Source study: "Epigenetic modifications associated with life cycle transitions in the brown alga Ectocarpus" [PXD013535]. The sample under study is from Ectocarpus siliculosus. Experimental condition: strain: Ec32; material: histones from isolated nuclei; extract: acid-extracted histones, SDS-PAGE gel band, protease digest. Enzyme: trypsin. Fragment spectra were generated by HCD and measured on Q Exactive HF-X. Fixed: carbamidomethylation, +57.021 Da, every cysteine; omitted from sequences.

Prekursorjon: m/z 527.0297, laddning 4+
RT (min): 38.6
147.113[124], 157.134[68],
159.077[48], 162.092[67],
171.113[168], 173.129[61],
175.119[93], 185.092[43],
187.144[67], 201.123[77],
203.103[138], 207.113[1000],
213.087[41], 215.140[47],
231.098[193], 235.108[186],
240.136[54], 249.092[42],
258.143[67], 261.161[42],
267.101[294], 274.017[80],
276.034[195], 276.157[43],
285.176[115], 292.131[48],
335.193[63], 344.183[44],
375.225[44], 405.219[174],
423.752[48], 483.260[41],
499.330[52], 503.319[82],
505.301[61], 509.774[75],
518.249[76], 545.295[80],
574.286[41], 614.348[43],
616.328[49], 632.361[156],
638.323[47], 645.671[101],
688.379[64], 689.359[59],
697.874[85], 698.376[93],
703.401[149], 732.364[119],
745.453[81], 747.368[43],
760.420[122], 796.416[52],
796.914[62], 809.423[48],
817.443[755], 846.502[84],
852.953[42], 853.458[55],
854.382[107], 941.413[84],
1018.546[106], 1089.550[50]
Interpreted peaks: y1 147.113, y2 276.157, y3 375.225, y4 503.319, y5 632.361, y6 745.453, y7 846.502, y7^2 423.752, y9 1018.546, y9^2 509.774, y10^2 545.295, y12^2 638.323, y14^2 732.364, y15^2 796.416, y16^2 852.953, y18^3 645.671, b2 171.113, y2-H2O 258.143, y5-H2O 614.348, internal-TEL 344.183, y15^2 isotope 796.914, y16^2 isotope 853.458
What it could be: {"AVTELKSTGEAGDTIEKVEK": "99%"}
Elemental formula: C89H153N23O35
Share of listed intensity explained: 25%
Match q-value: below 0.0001
Residues the ladder does not order: A1-V2, T3-E4, S7-T8, G9-E10, G12-D13